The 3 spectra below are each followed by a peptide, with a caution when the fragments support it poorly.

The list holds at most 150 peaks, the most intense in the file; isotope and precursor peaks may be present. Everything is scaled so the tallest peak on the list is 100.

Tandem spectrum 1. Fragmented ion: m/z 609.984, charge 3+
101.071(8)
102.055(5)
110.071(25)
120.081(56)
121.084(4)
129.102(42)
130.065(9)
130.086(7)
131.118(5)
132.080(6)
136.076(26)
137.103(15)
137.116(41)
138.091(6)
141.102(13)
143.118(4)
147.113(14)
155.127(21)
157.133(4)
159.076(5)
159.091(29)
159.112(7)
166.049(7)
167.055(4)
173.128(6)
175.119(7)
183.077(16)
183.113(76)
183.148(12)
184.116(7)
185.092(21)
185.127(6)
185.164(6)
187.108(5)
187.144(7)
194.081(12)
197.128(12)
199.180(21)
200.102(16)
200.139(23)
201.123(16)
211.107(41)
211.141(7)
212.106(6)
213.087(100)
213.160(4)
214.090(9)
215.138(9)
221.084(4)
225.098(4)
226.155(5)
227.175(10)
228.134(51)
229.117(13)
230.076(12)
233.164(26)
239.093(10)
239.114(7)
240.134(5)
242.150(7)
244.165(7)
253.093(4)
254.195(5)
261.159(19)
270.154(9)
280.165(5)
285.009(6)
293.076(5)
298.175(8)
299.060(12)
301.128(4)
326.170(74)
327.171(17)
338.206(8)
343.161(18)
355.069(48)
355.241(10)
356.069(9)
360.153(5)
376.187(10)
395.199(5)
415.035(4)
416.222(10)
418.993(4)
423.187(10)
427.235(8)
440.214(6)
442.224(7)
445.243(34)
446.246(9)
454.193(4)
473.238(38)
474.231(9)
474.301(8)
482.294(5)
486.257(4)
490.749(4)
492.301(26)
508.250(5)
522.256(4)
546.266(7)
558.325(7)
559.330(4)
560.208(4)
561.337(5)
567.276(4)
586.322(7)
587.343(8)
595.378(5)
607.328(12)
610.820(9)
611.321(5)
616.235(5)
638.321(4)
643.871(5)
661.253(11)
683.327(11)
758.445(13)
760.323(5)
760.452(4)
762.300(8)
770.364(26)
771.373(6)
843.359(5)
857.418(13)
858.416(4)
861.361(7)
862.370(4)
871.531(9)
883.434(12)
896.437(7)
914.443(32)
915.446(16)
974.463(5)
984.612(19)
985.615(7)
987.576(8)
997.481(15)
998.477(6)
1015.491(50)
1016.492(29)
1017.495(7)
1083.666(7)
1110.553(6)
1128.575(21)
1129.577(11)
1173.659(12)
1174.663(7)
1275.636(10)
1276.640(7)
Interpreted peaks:
- imm. H, 110.071
- imm. F, 120.081
- imm. F M+1, 121.084
- imm. Y, 136.076
- y1-H2O, 137.116
- y1, 155.127
- a2, 200.139
- b2-NH3, 211.107
- b2, 228.134
- y2, 254.195
- PDL internal, 326.170
- PDL internal M+1, 327.171
- y3, 355.241
- DLF internal, 376.187
- b4-NH3, 423.187
- b4, 440.214
- PDLF internal, 473.238
- y4, 492.301
- y9²⁺, 508.250
- PDLFI internal, 586.322
- y5, 607.328
- y11²⁺, 638.321
- y7, 857.418
- y7 M+1, 858.416
- y8-H2O, 896.437
- y8, 914.443
- y8 M+1, 915.446
- y9-H2O, 997.481
- y9-H2O M+1, 998.477
- y9, 1015.491
- y9 M+1, 1016.492
- y9 M+2, 1017.495
- y10, 1128.575
- y10 M+1, 1129.577
- y11, 1275.636
- y11 M+1, 1276.640
Assignment: LNPDLFITGSYDHTVK(+8) (near certain)

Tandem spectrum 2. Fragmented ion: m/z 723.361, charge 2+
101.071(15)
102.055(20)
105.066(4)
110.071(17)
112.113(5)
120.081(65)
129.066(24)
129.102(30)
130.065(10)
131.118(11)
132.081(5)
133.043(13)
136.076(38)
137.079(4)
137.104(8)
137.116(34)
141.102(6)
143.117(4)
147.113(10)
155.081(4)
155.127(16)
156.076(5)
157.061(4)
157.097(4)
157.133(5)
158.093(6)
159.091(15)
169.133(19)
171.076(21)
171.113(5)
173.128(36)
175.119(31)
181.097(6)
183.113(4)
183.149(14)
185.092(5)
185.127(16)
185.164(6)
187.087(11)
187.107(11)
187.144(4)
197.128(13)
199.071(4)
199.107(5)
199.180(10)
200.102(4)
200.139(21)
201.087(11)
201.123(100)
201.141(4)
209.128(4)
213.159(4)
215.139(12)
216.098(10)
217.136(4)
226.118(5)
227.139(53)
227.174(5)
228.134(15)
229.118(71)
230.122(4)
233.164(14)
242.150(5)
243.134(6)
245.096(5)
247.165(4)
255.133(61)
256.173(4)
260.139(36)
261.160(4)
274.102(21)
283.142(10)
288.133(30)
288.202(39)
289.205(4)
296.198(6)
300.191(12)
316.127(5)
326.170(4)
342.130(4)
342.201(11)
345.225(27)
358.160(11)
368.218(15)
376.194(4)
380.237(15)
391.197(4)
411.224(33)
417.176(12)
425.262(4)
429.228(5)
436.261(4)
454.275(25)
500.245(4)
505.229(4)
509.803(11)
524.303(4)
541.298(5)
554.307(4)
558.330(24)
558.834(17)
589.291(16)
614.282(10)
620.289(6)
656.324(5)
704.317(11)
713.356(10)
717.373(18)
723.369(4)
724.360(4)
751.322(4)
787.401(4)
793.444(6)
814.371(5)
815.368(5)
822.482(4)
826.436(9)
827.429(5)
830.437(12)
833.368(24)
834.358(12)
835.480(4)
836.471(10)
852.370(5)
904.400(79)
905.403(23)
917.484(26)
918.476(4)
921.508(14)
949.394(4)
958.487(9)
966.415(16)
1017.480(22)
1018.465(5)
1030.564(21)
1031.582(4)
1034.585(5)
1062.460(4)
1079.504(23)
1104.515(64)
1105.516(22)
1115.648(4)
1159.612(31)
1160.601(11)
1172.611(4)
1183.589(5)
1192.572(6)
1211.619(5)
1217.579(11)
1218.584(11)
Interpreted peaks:
- imm. E, 102.055
- y1-NH3, 158.093
- y1, 175.119
- a2, 201.123
- b2, 229.118
- b2 M+1, 230.122
- y2, 288.202
- y2 M+1, 289.205
- b3, 342.201
- b4-H2O, 411.224
- b4, 429.228
- y8-H2O²⁺, 500.245
- b5-H2O, 524.303
- y4, 589.291
- y5, 704.317
- y6, 833.368
- y7, 904.400
- y7 M+1, 905.403
- y8, 1017.480
- y9, 1104.515
- y9 M+1, 1105.516
- y10, 1217.579
- y10 M+1, 1218.584
Assignment: DIISIAEDED(cam)LR (toss-up) or DIISIAEDE(cam)DLR (long shot)
Same sequence; the site is what is uncertain.

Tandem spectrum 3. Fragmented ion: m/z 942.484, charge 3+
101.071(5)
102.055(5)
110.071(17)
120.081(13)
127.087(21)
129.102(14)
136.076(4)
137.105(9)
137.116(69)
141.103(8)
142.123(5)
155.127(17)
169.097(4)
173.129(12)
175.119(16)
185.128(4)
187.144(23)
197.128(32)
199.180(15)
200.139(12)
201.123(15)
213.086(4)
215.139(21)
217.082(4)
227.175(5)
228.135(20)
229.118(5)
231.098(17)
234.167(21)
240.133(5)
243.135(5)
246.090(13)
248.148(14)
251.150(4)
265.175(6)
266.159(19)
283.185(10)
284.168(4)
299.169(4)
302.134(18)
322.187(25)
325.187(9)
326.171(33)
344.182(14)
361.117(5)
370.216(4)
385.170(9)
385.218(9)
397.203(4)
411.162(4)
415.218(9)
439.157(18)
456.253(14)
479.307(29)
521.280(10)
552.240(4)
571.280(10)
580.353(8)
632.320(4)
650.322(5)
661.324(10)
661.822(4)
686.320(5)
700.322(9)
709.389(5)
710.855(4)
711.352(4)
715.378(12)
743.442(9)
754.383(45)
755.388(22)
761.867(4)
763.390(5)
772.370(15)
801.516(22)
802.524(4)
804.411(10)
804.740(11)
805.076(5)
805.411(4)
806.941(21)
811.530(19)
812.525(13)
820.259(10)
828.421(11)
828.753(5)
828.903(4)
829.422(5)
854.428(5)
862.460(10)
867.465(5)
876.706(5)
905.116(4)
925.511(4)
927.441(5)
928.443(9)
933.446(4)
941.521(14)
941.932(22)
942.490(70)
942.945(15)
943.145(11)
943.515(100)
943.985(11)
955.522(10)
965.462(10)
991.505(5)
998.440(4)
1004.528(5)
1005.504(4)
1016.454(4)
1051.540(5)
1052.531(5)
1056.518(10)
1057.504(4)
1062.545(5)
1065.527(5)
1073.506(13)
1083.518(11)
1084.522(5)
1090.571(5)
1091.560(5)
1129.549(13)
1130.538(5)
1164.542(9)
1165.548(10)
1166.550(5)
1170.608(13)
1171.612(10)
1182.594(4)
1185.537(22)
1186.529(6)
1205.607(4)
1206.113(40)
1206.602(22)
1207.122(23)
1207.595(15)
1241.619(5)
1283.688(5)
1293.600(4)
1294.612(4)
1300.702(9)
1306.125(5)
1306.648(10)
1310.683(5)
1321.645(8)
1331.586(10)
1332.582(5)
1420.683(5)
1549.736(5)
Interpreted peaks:
- imm. E, 102.055
- y1-H2O, 137.116
- y1, 155.127
- a2, 187.144
- b2-H2O, 197.128
- b2, 215.139
- APA internal, 240.133
- y2-H2O, 266.159
- y2, 284.168
- TEA internal, 302.134
- b3-H2O, 326.171
- b3, 344.182
- PASE internal, 385.170
- y3, 385.218
- b4-H2O, 397.203
- b4, 415.218
- y4, 456.253
- PASEK(+8) internal, 521.280
- y5, 571.280
- PASEK(+8)E internal, 650.322
- y11²⁺, 661.324
- y11²⁺ M+1, 661.822
- y6, 700.322
- y12²⁺, 710.855
- y12²⁺ M+1, 711.352
- y8, 927.441
- y17-NH3²⁺, 1005.504
- y10, 1185.537
- y21²⁺, 1206.113
- y22²⁺, 1241.619
- y11, 1321.645
- y13, 1549.736
Assignment: ITEAPASEK(+8)EIVEVK(+8)EENIEDATEK(+8) (near certain)

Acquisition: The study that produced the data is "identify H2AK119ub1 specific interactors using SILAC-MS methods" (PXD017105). The sample derives from Homo sapiens. Protein cleavage by trypsin. Acquired on Q Exactive with HCD.